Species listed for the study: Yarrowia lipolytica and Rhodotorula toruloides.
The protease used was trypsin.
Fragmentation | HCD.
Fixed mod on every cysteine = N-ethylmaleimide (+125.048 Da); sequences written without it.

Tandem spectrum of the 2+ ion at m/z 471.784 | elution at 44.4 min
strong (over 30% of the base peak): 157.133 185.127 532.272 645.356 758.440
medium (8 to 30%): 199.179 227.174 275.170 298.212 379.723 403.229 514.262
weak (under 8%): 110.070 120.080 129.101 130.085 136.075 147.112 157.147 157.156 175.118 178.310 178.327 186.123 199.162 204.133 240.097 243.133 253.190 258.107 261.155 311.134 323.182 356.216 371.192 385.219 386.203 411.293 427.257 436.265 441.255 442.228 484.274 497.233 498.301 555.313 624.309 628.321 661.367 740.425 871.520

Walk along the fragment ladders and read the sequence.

Precursor record: m/z 471.784 | charge 2+ | neutral mass 941.553 Da.

y ions in order from the C-terminus, measured from water plus a proton (19.018):
y1 147.112: +128.094 = K
y2 204.133: +57.021 = G
y3 275.170: +71.037 = A
y4 403.229: +128.059 = Q
y5 532.272: +129.043 = E
y6 645.356: +113.084 = L/I
y7 758.440: +113.084 = L/I
y8 871.520: +113.080 = L/I
From the last y ion to the whole peptide (MH+): 71.04 = A

b ions: N-terminus first, starting mass one proton (1.007):
b2 185.127: +184.120 = maybe A + L/I; order not shown
b3 298.212: +113.085 = L/I
b4 411.293: +113.081 = L/I

The matching peptide is ALLLEQAGK; 941.555 Da is its calculated mass. The steps do not tell L from I, so the letters chosen there are not shown by the ladders.

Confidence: 99%
Matched peaks: 129.101 (y1-H2O); 130.085 (y1-NH3); 147.112 (y1); 157.133 (a2); 185.127 (b2); 186.123 (y2-H2O); 199.179 (int LL-CO); 204.133 (y2); 227.174 (int LL); 240.097 (int EQ-H2O); 243.133 (int LE); 258.107 (int EQ); 275.170 (y3); 298.212 (b3); 323.182 (y6^2); 356.216 (int LLE); 371.192 (int LEQ); 379.723 (y7^2); 385.219 (y4-H2O); 386.203 (y4-NH3); 403.229 (y4); 411.293 (b4); 427.257 (y8-H2O^2); 436.265 (y8^2); 442.228 (int LEQA); 484.274 (int LLEQ); 514.262 (y5-H2O); 532.272 (y5); 628.321 (y6-NH3); 645.356 (y6); 740.425 (y7-H2O); 758.440 (y7); 871.520 (y8)